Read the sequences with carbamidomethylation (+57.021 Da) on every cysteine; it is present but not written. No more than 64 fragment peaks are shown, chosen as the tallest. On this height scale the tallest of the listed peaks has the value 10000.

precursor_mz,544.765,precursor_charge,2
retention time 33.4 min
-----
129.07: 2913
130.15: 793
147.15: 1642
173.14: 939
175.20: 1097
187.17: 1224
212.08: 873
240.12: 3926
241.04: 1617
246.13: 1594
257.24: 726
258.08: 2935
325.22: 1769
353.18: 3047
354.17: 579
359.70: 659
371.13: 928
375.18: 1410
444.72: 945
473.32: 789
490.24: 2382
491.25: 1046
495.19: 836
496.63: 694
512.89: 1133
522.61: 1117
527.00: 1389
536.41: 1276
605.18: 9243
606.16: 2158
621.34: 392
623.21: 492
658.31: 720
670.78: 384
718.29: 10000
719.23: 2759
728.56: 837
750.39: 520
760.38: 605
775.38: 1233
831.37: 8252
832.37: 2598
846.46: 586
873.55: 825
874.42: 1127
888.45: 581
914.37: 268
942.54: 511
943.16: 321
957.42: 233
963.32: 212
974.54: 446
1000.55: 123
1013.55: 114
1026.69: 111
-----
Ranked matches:
* EQILDDEAR, very high
Mods: none | Matched intensity: 65% | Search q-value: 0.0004 | Source protein: Mannosyl-oligosaccharide glucosidase isoform X1 (mogs, A0AC58JCS0) | Protein's organism: Danio rerio | Measured neutral mass: 1087.515 Da | Order taken from the database: E1-Q2
Annotated peaks:
-----
129.07: 2913 [?]
130.15: 793 [?]
147.15: 1642 [?]
173.14: 939 [?]
175.20: 1097 [y1+]
187.17: 1224 [?]
212.08: 873 [?]
240.12: 3926 [b2-H2O+]
241.04: 1617 [?]
246.13: 1594 [y2+]
257.24: 726 [?]
258.08: 2935 [b2+]
325.22: 1769 [?]
353.18: 3047 [b3-H2O+]
354.17: 579 [?]
359.70: 659 [y6++]
371.13: 928 [b3+]
375.18: 1410 [y3+]
444.72: 945 [?]
473.32: 789 [y4-NH3+]
490.24: 2382 [y4+]
491.25: 1046 [y4+ isotope]
495.19: 836 [?]
496.63: 694 [?]
512.89: 1133 [?]
522.61: 1117 [?]
527.00: 1389 [?]
536.41: 1276 [?]
605.18: 9243 [y5+]
606.16: 2158 [y5+ isotope]
621.34: 392 [?]
623.21: 492 [?]
658.31: 720 [?]
670.78: 384 [?]
718.29: 10000 [y6+]
719.23: 2759 [y6+ isotope]
728.56: 837 [?]
750.39: 520 [?]
760.38: 605 [?]
775.38: 1233 [?]
831.37: 8252 [y7+]
832.37: 2598 [y7+ isotope]
846.46: 586 [?]
873.55: 825 [?]
874.42: 1127 [?]
888.45: 581 [?]
914.37: 268 [b8+]
942.54: 511 [y8-NH3+]
943.16: 321 [?]
957.42: 233 [?]
963.32: 212 [?]
974.54: 446 [?]
1000.55: 123 [?]
1013.55: 114 [?]
1026.69: 111 [?]
-----

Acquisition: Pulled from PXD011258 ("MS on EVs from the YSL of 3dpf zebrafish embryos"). The sample material stems from Danio rerio. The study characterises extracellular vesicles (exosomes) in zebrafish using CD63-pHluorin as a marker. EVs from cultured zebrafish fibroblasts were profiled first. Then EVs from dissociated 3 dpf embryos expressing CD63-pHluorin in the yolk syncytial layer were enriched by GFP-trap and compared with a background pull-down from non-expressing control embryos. Recorded for this sample: material: extracellular vesicles. Proteins were subjected to digestion with trypsin. Fragment spectra were generated by HCD and measured on LTQ Orbitrap. MS2 resolution: low (0.5 m/z tolerance).